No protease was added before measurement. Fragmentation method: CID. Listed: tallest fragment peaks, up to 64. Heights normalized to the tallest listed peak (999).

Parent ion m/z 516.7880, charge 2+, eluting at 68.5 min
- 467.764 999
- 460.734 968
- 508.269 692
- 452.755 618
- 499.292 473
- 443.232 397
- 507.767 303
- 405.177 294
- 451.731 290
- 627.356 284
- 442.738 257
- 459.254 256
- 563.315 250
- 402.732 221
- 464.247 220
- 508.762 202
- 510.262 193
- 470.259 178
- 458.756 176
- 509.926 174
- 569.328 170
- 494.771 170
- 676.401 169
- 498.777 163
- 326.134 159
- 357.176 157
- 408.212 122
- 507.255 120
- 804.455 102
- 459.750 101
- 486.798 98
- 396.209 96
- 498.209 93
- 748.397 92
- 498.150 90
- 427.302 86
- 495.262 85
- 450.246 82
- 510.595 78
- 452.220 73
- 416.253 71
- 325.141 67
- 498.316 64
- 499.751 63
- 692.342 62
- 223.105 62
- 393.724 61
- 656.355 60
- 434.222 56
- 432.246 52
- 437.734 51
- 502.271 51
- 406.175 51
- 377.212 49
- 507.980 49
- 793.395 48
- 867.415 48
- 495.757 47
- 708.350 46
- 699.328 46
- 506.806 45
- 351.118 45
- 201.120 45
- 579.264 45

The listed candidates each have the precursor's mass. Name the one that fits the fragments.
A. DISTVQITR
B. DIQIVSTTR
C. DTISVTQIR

B

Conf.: firm, 99%
Ion assignments: 508.269 = precursor-NH3++ | 563.315 = y5 | 402.732 = y7++ | 464.247 = y4 | 470.259 = b4 | 569.328 = b5 | 676.401 = y6 | 357.176 = b3 | 804.455 = y7 | 393.724 = y7-H2O++ | 656.355 = b6 | 377.212 = y3 | 201.120 = a2